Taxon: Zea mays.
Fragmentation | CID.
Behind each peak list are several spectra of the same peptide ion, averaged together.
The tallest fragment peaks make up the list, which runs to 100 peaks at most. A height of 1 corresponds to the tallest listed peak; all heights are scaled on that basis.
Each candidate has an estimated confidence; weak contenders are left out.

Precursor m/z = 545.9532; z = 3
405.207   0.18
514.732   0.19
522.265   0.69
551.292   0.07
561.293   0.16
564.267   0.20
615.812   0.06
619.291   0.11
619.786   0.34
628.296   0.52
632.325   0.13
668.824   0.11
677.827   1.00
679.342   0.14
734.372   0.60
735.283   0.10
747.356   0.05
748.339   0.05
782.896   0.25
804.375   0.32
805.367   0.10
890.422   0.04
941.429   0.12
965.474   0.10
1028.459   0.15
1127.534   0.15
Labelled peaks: 405.207 = y4; 561.293 = y6; 632.325 = y7; 747.356 = y8; 804.375 = y9; 941.429 = y10; 1028.459 = y11; 514.732 = y11 2+; 1127.534 = y12; 564.267 = y12 2+; 628.296 = y13 2+; 677.827 = y14 2+; 734.372 = y15 2+; 782.896 = y16 2+; 522.265 = y16 3+; 619.291 = y13-H2O 2+; 619.786 = y13-NH3 2+; 668.824 = y14-H2O 2+; 679.342 = b15-H2O 2+; 805.367 = y9 13C
Shortlist:
- APIVQVSHGDAGVGSNK | 0.99
PTMs: none; Chemical formula: C69H114N22O24; Calculated monoisotopic mass: 1634.8376 Da; Backbone bonds with an ion: 12 of 16; Order not fixed by the main ion series: G12-V13, G14-K17